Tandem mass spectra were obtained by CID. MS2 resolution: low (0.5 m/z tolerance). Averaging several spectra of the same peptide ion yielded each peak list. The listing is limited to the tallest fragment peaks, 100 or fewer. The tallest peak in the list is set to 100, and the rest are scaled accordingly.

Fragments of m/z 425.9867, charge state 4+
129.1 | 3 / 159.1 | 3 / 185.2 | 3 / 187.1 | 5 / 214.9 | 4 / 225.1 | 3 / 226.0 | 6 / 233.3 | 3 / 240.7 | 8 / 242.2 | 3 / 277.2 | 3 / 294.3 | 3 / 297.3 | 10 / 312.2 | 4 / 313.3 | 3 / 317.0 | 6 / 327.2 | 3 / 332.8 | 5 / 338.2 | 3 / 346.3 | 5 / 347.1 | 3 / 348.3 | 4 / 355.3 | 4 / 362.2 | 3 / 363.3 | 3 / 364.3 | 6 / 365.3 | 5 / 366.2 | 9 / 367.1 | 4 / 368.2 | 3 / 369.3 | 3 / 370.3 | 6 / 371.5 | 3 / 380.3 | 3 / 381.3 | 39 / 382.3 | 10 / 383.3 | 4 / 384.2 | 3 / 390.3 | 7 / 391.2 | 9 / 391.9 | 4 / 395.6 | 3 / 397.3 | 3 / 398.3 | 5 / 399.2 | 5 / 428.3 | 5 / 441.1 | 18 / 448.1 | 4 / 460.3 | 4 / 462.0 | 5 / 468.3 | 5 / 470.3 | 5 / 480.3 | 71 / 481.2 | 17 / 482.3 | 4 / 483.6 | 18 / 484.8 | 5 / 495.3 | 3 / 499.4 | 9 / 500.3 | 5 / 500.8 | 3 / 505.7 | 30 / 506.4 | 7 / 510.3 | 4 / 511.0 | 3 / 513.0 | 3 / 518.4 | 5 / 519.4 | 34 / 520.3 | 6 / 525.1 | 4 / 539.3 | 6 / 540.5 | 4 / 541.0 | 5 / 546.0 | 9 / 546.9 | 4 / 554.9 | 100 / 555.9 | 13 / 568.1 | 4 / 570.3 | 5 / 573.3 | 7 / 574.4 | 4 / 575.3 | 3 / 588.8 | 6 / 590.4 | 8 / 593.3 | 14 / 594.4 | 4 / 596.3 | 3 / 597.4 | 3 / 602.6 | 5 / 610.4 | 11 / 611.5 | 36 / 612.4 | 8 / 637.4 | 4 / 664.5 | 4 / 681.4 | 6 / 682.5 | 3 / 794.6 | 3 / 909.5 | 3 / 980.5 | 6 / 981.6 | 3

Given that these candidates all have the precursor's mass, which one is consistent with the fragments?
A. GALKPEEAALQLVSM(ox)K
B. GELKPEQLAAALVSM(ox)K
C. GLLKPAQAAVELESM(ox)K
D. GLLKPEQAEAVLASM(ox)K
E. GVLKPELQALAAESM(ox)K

Option: B; peptide: GELKPEQLAAALVSM(ox)K. Tally of matched b and y ions: 17 for A, 25 for B, 8 for C, 11 for D and 13 for E.

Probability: 0.99
Annotated peaks:
294.3  y2
381.3  y3
480.3  y4
240.7  y4++
593.3  y5
297.3  y5++
664.5  y6
505.7  y14+++
187.1  b2
428.3  b4
483.6  b9++
519.4  b10++
554.9  b11++
611.5  b12++
546.0  b11-H2O++
382.3  y3 13C
481.2  y4 13C
594.4  y5 13C